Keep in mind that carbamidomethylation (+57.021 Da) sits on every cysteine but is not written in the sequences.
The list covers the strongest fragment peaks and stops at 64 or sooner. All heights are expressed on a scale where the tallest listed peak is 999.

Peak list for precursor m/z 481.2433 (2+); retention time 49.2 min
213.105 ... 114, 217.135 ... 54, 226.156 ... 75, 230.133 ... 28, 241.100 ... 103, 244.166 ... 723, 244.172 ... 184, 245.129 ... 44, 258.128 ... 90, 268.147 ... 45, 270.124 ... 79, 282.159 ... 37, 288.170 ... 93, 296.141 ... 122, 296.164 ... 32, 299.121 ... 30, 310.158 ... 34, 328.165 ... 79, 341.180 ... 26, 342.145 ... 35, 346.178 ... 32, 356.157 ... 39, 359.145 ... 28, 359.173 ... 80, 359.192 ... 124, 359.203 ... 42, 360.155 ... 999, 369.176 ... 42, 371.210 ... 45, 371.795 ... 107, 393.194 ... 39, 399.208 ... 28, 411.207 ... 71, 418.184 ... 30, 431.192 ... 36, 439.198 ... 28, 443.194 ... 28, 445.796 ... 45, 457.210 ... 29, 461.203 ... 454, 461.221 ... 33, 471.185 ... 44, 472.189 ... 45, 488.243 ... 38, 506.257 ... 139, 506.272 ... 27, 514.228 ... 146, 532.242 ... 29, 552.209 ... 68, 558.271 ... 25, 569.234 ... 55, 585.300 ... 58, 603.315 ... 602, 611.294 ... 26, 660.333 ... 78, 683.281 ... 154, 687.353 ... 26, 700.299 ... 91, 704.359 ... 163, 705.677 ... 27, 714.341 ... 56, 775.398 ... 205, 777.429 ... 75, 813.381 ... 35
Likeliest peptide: WATPFDPK [almost certain]
Modified residues: none; Elemental formula: C47H64N10O12; Calculated mass: 960.4705 Da; Bonds covered: 6 of 7; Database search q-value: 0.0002; Precursor neutral mass: 960.472 Da; Order not fixed by the main ion series: P7-K8
Marked peaks: y(2)+ (244.166); y(3)+ (359.192); y(4)+ (506.257); y(5)+ (603.315); y(6)+ (704.359); y(7)+ (775.398); b(2)+ (258.128); b(3)+ (359.173); y(2)-H2O+ (226.156); y(3)-H2O+ (341.180); y(4)-H2O+ (488.243); y(5)-H2O+ (585.300); b(6)-H2O+ (700.299); a(2)+ (230.133); internal-TPF-H2O (328.165); internal-TPF (346.178); internal-PFD (360.155); internal-PFDP (457.210); internal-TPFD (461.203)

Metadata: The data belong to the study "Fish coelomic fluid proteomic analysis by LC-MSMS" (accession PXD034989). Digestion was done with trypsin. MS instrument: timsTOF Pro.